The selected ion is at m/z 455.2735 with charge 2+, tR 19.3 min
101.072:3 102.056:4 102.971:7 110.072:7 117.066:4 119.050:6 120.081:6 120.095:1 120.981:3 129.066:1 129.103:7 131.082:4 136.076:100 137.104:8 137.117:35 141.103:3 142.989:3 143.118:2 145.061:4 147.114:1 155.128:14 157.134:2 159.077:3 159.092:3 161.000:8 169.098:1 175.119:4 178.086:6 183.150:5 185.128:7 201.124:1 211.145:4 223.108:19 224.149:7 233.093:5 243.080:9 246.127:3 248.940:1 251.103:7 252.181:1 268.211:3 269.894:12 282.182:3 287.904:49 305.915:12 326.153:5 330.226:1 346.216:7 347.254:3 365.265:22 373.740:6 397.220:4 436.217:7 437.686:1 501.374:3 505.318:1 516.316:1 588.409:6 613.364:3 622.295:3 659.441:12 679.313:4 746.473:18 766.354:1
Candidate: YSASK[+8.0142]PLK[+8.0142] (prob. 0.99)
Modifications: a heavy SILAC label on K5 and a heavy SILAC label on K8
Calculated mass: 908.5302 Da
Precursor error: +2.5 ppm
Bond coverage: 7 of 7
From protein: Adenosylhomocysteinase (AHCY, P23526)
Location: 39-46
Residues whose order the peaks leave open: none
Labelled peaks:
155.128 y1
268.211 y2
365.265 y3
501.374 y4
588.409 y5
659.441 y6
330.226 y6++
746.473 y7
373.740 y7++
251.103 b2
137.117 y1-H2O
347.254 y3-H2O
233.093 b2-H2O
223.108 a2
131.082 internal-SA-CO
159.077 internal-SA
183.150 internal-PL-CO
211.145 internal-PL
224.149 internal-SK[+8.0142]
136.076 immonium Y

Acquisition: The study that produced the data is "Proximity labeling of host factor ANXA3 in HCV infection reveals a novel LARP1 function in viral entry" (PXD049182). The proteins were cleaved with trypsin. For these measurements the instrument was Q Exactive and fragmentation was done by HCD.